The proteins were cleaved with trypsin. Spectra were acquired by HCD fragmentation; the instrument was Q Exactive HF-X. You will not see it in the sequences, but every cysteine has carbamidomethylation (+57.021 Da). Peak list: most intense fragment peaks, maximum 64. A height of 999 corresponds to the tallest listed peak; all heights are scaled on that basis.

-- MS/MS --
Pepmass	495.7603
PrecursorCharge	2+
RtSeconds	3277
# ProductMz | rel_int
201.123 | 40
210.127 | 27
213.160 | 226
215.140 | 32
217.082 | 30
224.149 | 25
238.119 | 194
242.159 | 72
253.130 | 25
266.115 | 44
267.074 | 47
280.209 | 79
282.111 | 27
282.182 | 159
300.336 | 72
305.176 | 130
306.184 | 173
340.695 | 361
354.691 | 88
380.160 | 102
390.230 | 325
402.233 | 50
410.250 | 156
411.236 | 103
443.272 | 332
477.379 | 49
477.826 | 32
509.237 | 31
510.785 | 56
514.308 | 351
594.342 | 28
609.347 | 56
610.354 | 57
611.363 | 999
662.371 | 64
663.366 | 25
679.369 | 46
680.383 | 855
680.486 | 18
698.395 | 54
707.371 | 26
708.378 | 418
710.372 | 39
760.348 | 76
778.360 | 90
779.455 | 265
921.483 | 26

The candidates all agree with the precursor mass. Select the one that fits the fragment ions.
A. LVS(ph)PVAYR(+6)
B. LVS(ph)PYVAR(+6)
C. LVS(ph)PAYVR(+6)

LVS(ph)PAYVR(+6), listed as C. How many b and y ions match? 6 for A, 6 for B and 8 for C.

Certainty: confident
What each peak is:
213.160: b2
267.074: int VS(ph)
280.209: y2
282.182: b3-H3PO4
306.184: y5^2+
340.695: y6-H3PO4^2+
380.160: b3
390.230: y7-H3PO4^2+
443.272: y3
514.308: y4
611.363: y5
680.383: y6-H3PO4
760.348: y6-H2O
778.360: y6
779.455: y7-H3PO4